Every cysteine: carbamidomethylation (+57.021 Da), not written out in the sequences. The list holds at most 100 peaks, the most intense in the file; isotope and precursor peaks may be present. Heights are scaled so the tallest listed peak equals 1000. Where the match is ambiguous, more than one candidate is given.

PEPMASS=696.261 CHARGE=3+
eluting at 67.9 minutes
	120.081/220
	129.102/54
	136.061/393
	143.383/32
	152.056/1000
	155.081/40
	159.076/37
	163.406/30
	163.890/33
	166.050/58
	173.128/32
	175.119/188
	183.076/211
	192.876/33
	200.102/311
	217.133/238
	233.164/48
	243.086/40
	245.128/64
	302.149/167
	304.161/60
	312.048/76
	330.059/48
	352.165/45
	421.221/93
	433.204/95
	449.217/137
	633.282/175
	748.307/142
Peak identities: {"200.102": "b2", "120.081": "imm F", "183.076": "b2-17", "175.119": "y1", "633.282": "y5", "302.149": "internal PFG", "748.307": "y6", "449.217": "internal PFGF", "433.204": "y3", "304.161": "y2", "352.165": "internal FGF"}
Best match: AQPFGFIDS(+79.97)DT(+79.97)DAEEER [highly likely]
Mods: phosphorylation on S9 and phosphorylation on T11
Chemical formula: C82H121N21O39P2
Calculated mass: 2085.7606 Da
Matched intensity: 43%
Bonds covered: 6 of 16
Species: Homo sapiens
Order not shown by the fragments: A1-Q2, P3-T11, A13-E14

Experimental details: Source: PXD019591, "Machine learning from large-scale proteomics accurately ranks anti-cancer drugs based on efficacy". The sample under study is from Homo sapiens. The sample: material: cancer cell line. The sample was digested using trypsin. For these measurements the instrument was Q Exactive Plus.